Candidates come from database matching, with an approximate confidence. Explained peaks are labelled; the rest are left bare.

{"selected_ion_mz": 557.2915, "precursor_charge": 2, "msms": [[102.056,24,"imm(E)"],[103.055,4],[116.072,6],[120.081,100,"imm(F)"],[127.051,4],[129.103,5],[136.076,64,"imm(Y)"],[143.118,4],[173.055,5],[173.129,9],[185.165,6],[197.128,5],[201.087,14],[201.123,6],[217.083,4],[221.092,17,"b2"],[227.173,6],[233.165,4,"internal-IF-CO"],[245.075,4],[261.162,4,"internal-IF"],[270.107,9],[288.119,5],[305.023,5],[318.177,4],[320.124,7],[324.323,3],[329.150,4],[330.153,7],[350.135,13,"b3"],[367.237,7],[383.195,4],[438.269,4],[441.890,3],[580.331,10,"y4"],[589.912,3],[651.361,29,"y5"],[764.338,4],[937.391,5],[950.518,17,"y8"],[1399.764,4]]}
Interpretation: YGEIAMIFR[Methyl] [85%]
Intensity explained: 64%; Bonds covered: 5 of 8; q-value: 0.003; Species: Bacillus subtilis; Order not fixed by the main ion series: M6-R9

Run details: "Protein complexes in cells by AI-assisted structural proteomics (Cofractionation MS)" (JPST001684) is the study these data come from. The biological material was derived from Bacillus subtilis subsp. subtilis str. 168. Recorded for this sample: strain: 168. Digestion: trypsin. Spectra were acquired on Q Exactive.